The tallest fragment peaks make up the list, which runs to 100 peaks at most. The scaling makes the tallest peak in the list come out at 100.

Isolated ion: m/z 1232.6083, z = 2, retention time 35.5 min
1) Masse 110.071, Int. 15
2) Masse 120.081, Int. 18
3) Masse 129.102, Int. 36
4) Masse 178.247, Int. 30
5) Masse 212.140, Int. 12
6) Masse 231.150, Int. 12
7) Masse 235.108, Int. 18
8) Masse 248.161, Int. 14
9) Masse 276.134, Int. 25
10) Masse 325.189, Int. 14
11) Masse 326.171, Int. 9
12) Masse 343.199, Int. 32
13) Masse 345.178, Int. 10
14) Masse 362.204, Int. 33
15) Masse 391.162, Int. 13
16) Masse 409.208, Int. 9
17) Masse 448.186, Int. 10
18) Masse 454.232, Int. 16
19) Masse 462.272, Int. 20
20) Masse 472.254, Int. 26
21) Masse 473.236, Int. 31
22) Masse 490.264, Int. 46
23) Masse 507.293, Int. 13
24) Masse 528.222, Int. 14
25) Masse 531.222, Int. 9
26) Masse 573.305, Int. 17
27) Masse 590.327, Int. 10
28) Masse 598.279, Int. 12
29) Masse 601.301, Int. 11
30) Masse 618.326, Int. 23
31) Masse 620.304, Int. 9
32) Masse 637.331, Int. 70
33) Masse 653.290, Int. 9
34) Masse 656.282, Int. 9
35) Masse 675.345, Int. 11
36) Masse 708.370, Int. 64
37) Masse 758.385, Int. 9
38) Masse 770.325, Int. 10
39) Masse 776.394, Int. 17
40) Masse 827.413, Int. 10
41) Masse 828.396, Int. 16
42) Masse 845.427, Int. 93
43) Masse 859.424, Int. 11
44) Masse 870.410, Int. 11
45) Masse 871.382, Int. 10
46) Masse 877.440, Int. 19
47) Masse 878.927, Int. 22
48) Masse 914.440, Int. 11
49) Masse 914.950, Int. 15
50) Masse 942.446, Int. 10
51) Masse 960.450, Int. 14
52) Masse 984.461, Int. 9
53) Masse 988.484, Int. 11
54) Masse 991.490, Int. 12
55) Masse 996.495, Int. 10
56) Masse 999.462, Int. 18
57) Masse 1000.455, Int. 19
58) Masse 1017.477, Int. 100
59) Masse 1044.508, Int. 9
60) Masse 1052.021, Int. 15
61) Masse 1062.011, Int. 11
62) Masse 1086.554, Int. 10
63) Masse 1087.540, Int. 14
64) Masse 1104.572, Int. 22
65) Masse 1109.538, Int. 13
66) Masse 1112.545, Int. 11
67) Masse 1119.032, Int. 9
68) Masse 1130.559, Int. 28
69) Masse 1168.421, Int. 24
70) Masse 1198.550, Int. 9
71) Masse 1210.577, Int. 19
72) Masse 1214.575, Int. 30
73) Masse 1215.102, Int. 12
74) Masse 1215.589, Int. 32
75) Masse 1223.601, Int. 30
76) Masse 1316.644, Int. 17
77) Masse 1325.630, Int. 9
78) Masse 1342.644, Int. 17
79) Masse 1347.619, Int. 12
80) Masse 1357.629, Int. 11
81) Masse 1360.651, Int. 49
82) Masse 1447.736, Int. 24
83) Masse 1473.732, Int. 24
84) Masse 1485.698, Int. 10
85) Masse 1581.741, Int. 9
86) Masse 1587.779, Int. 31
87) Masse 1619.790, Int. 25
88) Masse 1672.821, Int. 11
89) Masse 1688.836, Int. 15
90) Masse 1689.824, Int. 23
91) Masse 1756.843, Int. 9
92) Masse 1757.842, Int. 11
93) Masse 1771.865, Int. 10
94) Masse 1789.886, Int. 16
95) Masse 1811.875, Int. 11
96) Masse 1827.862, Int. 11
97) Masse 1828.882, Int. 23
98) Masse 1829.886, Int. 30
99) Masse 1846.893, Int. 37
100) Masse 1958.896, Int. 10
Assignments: y9+ = 1017.477, y7+ = 845.427, y5+ = 637.331, y6+ = 708.370, y12+ = 1360.651, b4+ = 490.264, y17+ = 1846.893, y1-H2O+ = 129.102, y3+ = 362.204, b11-H2O+ = 1215.589, b3+ = 343.199, y14+ = 1587.779, b4-NH3+ = 473.236, y17-NH3+ = 1829.886, y11-NH3+ = 1214.575, prec-H2O++ = 1223.601, y10+ = 1130.559, b4-H2O+ = 472.254, b15+ = 1619.790, int. FQ = 276.134, b13+ = 1447.736, y13+ = 1473.732, y17-H2O+ = 1828.882, b5+ = 618.326, b10+ = 1104.572, b16++ = 878.927, a4+ = 462.272, y9-NH3+ = 1000.455, b8+ = 877.440, y9-H2O+ = 999.462, imm. F = 120.081, b12-H2O+ = 1316.644, y12-H2O+ = 1342.644, b7+ = 776.394, y16+ = 1789.886, y7-NH3+ = 828.396, b19++ = 1052.021, y17-H2O++ = 914.950, y15+ = 1688.836, imm. H = 110.071, b3-H2O+ = 325.189, y8+ = 960.450, y2+ = 248.161, b10-NH3+ = 1087.540, int. DFQ = 391.162, b9+ = 991.490, y10-H2O+ = 1112.545, b17+ = 1827.862, b8-H2O+ = 859.424, b6+ = 675.345, b16-NH3++ = 870.410, b16+ 13C = 1757.842, b5-NH3+ = 601.301, b17++ = 914.440, y7-H2O+ = 827.413, int. DFQG = 448.186, y16-H2O+ = 1771.865, b10-H2O+ = 1086.554, a5+ = 590.327, y8-H2O+ = 942.446, y3-NH3+ = 345.178, b7-H2O+ = 758.385, y20++ = 1119.032, y5-NH3+ = 620.304, b16+ = 1756.843, b3-NH3+ = 326.171
Putative IDs:
1. KVDFQGTTNLETIGDHAFQNTK | 99%
Calculated mass: 2463.2030 Da; Precursor error: -0.4 ppm; Protein: Cell surface protein (CUC04_01265, A0A2G9IEI3); Residues: 419-440; Residues the ladder does not order: K1-V2, E11-T12, F18-Q19, T21-K22

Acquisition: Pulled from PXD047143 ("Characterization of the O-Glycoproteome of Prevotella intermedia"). The sample under study is from Prevotella intermedia ATCC 25611 = DSM 20706. Conditions of this sample: strain: ATCC 25611. Protein cleavage by trypsin. MS instrument: Orbitrap Fusion Lumos.